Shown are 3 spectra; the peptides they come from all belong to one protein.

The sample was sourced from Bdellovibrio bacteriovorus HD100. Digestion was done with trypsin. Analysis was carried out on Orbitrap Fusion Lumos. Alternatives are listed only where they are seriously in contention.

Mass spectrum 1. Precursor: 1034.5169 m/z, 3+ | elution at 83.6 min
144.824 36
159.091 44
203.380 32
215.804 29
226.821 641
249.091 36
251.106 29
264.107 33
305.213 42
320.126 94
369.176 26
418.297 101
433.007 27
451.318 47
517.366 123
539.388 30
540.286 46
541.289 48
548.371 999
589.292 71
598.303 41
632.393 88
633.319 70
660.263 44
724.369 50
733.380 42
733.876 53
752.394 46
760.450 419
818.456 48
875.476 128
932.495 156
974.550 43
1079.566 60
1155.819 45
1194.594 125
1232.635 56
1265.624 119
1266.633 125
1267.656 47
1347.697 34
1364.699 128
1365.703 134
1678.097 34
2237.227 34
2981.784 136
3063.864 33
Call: [TMTpro]-LVDEGNFDAVTM[Oxidation]AWGGGSVDPDPK[TMTpro]
Match probability: 0.99
What each peak is: 159.091 imm W | 249.091 int TM[Oxidation] | 305.213 tag ion | 320.126 int TM[Oxidation]A | 418.297 b1 | 451.318 y1 | 517.366 b2 | 548.371 y2 | 632.393 b3 | 760.450 y4 | 818.456 b5 | 875.476 y5 | 932.495 b6 | 974.550 y6 | 1079.566 b7 | 1194.594 b8 | 1232.635 y10 | 1265.624 b9 | 1266.633 b9 iso1 | 1364.699 b10 | 1365.703 b10 iso1

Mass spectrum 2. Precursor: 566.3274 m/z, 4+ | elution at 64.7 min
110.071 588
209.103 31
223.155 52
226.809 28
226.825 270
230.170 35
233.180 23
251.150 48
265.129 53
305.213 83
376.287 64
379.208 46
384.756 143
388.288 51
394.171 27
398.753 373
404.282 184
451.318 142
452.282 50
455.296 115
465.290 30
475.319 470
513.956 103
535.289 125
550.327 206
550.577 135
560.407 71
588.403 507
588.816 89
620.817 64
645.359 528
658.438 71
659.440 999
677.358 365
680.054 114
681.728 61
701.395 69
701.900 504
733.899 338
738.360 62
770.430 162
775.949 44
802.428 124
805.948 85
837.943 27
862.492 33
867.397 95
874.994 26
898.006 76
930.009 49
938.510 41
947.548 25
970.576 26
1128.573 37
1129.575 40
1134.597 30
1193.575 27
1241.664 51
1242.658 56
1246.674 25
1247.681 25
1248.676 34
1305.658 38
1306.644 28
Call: [TMTpro]-VALAHLLNREEM[Oxidation]NK[TMTpro]
Match probability: 0.99
What each peak is: 110.071 imm H | 209.103 int AH | 223.155 int HL-CO | 251.150 int HL | 305.213 tag ion | 376.287 a1 | 398.753 b5(2+) | 404.282 b1 | 451.318 y1 | 455.296 b6(2+) | 475.319 b2 | 535.289 y10(3+) | 550.327 p-CH4SO(4+) | 550.577 p-CH4SO(4+) iso1 | 560.407 a3 | 588.403 b3 | 588.816 y7-CH4SO(2+) | 620.817 y7(2+) | 645.359 y8-CH4SO(2+) | 659.440 b4 | 677.358 y8(2+) | 701.900 y9-CH4SO(2+) | 733.899 y9(2+) | 770.430 y10-CH4SO(2+) | 775.949 b11(2+) | 802.428 y10(2+) | 805.948 y11-CH4SO(2+) | 837.943 y11(2+) | 898.006 y13-CH4SO(2+) | 930.009 y13(2+)

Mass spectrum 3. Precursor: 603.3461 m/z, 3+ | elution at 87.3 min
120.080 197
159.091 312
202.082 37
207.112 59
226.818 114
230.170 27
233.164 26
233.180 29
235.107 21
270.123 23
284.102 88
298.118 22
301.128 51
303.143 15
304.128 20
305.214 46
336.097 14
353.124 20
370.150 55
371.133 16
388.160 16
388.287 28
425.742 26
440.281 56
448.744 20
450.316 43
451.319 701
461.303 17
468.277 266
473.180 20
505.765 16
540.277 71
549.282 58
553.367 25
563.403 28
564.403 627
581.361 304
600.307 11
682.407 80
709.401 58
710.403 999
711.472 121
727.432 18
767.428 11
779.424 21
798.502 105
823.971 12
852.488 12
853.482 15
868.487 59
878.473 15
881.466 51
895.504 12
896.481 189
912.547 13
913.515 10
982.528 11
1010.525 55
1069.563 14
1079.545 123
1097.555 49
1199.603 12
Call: [TMTpro]-YLEWNSFLK[TMTpro]
Match probability: 0.99
What each peak is: 120.080 imm F | 159.091 imm W | 202.082 int NS | 207.112 int SF-CO | 235.107 int SF | 301.128 int WN | 305.214 tag ion | 370.150 int WNS-H2O | 388.160 int WNS | 440.281 a1 | 451.319 y1 | 468.277 b1 | 553.367 a2 | 564.403 y2 | 581.361 b2 | 682.407 a3 | 710.403 b3 | 711.472 y3 | 798.502 y4 | 868.487 a4 | 878.473 b4-H2O | 896.481 b4 | 912.547 y5 | 982.528 a5 | 1010.525 b5 | 1069.563 a6 | 1079.545 b6-H2O | 1097.555 b6

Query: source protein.
ABC-type Dipeptide transport protein, periplasmic (dppA, Q6MQU9).

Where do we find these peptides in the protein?
VALAHLLNREEMNK (305-318), YLEWNSFLK (414-422), LVDEGNFDAVTMAWGGGSVDPDPK (423-446).

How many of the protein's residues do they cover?
Residues covered: 47; residues in the protein: 540; coverage: 9%.